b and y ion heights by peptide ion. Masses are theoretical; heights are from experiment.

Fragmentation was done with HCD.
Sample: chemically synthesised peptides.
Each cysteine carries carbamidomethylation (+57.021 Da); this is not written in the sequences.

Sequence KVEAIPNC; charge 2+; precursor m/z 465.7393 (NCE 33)
```
(179.048,100) <y(1)>
(228.171,6) <b(2)>
(293.091,27) <y(2)>
(357.213,11) <b(3)>
(390.144,76) <y(3)>
(428.250,19) <b(4)>
(503.228,2) <y(4)>
(541.334,78) <b(5)>
(638.387,2) <b(6)>
(752.430,4) <b(7)>
```

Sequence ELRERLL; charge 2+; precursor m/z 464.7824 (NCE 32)
```
(132.102,15) <y(1)>
(245.186,5) <y(2)>
(342.693,29) <b(5) 2+>
(343.719,29) <y(5) 2+>
(399.235,36) <b(3)>
(400.261,100) <y(6) 2+>
(401.287,11) <y(3)>
(528.278,4) <b(4)>
(530.330,22) <y(4)>
```

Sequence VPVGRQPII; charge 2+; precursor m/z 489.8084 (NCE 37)
```
(132.102,11) <y(1)>
(197.128,34) <b(2)>
(245.186,3) <y(2)>
(319.193,10) <b(6) 2+>
(342.239,10) <y(3)>
(367.719,3) <b(7) 2+>
(440.274,21) <y(8) 2+>
(470.297,1) <y(4)>
(509.319,4) <b(5)>
(626.398,3) <y(5)>
(637.378,12) <b(6)>
(683.420,94) <y(6)>
(782.488,100) <y(7)>
(847.515,2) <b(8)>
(879.541,47) <y(8)>
```

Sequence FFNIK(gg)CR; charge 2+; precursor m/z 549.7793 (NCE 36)
```
(175.119,85) <y(1)>
(295.144,22) <b(2)>
(335.150,18) <y(2)>
(577.287,47) <y(3)>
(690.372,44) <y(4)>
(804.414,100) <y(5)>
(951.483,28) <y(6)>
```